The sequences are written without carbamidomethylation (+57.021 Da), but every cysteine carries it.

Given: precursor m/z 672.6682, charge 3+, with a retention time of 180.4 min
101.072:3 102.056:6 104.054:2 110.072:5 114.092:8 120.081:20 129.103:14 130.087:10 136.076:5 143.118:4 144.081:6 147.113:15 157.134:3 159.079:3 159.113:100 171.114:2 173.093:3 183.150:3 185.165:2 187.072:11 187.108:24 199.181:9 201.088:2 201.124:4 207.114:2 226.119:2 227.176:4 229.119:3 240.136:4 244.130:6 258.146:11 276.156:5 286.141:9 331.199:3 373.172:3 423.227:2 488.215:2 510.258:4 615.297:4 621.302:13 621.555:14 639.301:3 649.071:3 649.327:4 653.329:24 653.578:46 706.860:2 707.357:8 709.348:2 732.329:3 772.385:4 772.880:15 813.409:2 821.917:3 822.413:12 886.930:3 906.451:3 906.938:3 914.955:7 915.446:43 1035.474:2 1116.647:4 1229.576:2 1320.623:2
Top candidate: SVGEVMAIGRTFEESFQ[Deamidated]K [very strong]
Modifications: deamidation on Q17
Chemical formula: C88H138N22O30S
Error: +7.8 ppm
Cleavages seen: 11 of 17
Source protein: Carbamoyl-phosphate synthase [ammonia], mitochondrial (CPS1, P31327)
Residues: 794-811
Taxon: Homo sapiens
Measured neutral mass: 2014.983 Da
Stretches of unproven order: S1-V2, A7-I8, G9-E13
Peak annotations:
101.072 3 ?
102.056 6 immonium E
104.054 2 immonium M
110.072 5 ?
114.092 8 ?
120.081 20 immonium F
129.103 14 y1-H2O
130.087 10 y1-NH3
136.076 5 ?
143.118 4 internal IG-CO
144.081 6 ?
147.113 15 y1
157.134 3 ?
159.079 3 internal GE-CO
159.113 100 a2
171.114 2 internal IG
173.093 3 ?
183.150 3 ?
185.165 2 ?
187.072 11 internal GE
187.108 24 b2
199.181 9 ?
201.088 2 ?
201.124 4 internal EV-CO
207.114 2 ?
226.119 2 b3-H2O
227.176 4 ?
229.119 3 internal EV
240.136 4 ?
244.130 6 b3
258.146 11 y2-H2O
276.156 5 y2
286.141 9 internal VGE
331.199 3 ?
373.172 3 b4
423.227 2 y3
488.215 2 ?
510.258 4 y4
615.297 4 y10++
621.302 13 ?
621.555 14 ?
639.301 3 y5
649.071 3 ?
649.327 4 ?
653.329 24 ?
653.578 46 ?
706.860 2 ?
707.357 8 y12++
709.348 2 ?
732.329 3 ?
772.385 4 ?
772.880 15 y13++
813.409 2 y14-H2O++
821.917 3 ?
822.413 12 y14++
886.930 3 y15++
906.451 3 ?
906.938 3 y16-NH3++
914.955 7 ?
915.446 43 y16++
1035.474 2 ?
1116.647 4 ?
1229.576 2 y10
1320.623 2 ?

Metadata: Source organism: Homo sapiens. Sample conditions: method: Q Exactive, LC-MS/MS. The protein sample was treated with trypsin for digestion. Ions fragmented via HCD.